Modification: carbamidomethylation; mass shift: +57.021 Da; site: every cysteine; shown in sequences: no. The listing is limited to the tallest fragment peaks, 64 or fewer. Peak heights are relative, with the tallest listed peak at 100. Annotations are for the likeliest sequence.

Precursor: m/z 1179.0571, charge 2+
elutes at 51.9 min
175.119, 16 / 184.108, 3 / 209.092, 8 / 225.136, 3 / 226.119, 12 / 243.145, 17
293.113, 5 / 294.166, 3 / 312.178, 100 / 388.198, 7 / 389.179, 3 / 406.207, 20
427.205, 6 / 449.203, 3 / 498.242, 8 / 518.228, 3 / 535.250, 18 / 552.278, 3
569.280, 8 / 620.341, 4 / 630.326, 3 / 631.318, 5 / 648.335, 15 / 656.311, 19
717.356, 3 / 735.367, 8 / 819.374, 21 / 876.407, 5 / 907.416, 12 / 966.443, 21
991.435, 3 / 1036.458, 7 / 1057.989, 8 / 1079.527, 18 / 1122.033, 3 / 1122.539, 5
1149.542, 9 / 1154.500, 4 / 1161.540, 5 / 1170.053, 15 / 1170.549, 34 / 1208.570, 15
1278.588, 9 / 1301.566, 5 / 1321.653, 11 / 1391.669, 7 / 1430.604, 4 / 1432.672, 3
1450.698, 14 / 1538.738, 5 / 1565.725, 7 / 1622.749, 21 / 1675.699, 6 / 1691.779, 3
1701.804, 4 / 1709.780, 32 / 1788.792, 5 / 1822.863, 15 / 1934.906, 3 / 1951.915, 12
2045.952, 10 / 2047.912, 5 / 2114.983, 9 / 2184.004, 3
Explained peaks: 175.119 y1 +R; 312.178 y2 +H; 427.205 y3 +D; 498.242 y4 +A; 569.280 y5 +A; 656.311 y6 +S; 819.374 y7 +Y; 966.443 y8 +F; 1079.527 y9 +L; 1208.570 y10 +E; 1321.653 y11 +L; 1450.698 y12 +E; 1565.725 y13 +D; 1622.749 y14 +G; 1709.780 y15 +S; 1822.863 y16 +L; 1951.915 y17 +E; 2114.983 y18 +Y; 1057.989 y18^2; 1122.033 y19^2 +K; 243.145 b2 +NK; 406.207 b3 +Y; 535.250 b4 +E; 648.335 b5 +L; 735.367 b6 +S; 907.416 b8 +GD; 1036.458 b9 +E; 1149.542 b10 +L; 1278.588 b11 +E; 1391.669 b12 +L; 1538.738 b13 +F; 1701.804 b14 +Y; 2045.952 b18; 294.166 y2-H2O; 1691.779 y15-H2O; 225.136 b2-H2O; 226.119 b2-NH3; 388.198 b3-H2O; 389.179 b3-NH3; 518.228 b4-NH3; 630.326 b5-H2O; 717.356 b6-H2O; 620.341 a5; 1170.053 precursor-H2O^2; 1170.549 precursor-NH3^2; 293.113 internal-YE; 1122.539 y19^2 iso1
First choice: NKYELSGDELELFYSAADHR
Posterior probability: 0.99
Calculated mass: 2356.0972 Da; Intensity explained: 89%; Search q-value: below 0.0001; Protein's organism: Photorhabdus laumondii; Observed mass: 2356.100 Da; Residues the ladder does not order: none

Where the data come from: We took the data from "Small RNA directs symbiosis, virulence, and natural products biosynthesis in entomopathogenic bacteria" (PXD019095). Origin (species): Photorhabdus laumondii. Proteins were cut into peptides with trypsin. The data come from Q Exactive.